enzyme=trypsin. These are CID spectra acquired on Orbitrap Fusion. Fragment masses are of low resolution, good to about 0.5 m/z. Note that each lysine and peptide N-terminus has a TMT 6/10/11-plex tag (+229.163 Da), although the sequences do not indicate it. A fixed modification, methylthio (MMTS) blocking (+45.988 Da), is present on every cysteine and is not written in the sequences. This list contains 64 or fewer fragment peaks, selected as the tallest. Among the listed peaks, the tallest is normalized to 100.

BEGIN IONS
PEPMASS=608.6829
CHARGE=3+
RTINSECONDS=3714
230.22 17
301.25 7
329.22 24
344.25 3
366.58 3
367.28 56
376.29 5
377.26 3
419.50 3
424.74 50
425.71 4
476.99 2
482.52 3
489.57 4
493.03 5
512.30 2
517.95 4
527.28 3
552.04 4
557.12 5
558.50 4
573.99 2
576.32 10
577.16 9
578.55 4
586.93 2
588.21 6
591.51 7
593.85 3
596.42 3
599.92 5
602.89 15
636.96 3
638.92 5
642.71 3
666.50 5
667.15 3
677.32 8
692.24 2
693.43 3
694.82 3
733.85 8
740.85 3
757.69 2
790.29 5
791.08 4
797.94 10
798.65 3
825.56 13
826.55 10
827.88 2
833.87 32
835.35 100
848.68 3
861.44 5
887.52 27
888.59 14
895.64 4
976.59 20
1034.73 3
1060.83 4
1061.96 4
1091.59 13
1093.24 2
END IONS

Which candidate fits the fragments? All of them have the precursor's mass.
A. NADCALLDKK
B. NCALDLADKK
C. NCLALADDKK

Candidate C, NCLALADDKK.

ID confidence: 99%
Annotation: 344.25 = b1, 367.28 = y2^2+, 376.29 = y1, 424.74 = y3^2+, 517.95 = y5^2+, 602.89 = precursor-H2O^3+, 666.50 = y8^2+, 677.32 = b4, 848.68 = y3, 861.44 = b6, 976.59 = b7, 1034.73 = y5, 1091.59 = b8